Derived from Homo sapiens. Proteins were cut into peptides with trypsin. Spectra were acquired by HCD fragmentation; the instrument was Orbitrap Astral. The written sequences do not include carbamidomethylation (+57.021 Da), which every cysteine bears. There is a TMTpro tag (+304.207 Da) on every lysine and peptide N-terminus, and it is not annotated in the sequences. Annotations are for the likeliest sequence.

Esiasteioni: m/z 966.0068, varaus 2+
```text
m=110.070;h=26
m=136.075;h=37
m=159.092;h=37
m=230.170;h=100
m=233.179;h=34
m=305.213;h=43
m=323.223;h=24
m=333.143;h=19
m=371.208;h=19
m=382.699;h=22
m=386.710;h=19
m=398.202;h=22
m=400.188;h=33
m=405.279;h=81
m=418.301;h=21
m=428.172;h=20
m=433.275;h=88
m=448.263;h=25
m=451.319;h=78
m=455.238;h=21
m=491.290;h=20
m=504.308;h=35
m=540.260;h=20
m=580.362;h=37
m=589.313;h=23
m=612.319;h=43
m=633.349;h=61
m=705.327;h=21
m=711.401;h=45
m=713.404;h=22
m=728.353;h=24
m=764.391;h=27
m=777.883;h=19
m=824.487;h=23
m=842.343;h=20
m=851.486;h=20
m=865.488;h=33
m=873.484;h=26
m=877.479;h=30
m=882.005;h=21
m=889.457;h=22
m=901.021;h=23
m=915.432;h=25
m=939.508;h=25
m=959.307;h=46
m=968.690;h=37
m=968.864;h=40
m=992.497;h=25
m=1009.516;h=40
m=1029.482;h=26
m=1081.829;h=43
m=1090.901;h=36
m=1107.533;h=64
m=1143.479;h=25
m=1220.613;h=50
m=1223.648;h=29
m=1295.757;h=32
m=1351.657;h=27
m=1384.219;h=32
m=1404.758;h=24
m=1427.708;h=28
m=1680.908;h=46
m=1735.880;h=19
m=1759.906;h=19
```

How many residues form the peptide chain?
Residues: 11.

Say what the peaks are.
451.319 [y1]; 580.362 [y2]; 711.401 [y3]; 824.487 [y4]; 939.508 [y5]; 1427.708 [y9]; 433.275 [b1]; 504.308 [b2]; 633.349 [b3]; 764.391 [b4]; 877.479 [b5]; 992.497 [b6]; 1107.533 [b7]; 1220.613 [b8]; 1351.657 [b9]; 405.279 [a1]; 305.213 [intact tag]

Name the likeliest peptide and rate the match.
1. QAEMLDDLMEK, probability 0.99

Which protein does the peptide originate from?
Adenylate kinase 2, mitochondrial (AK2, P54819), residues 107 to 117.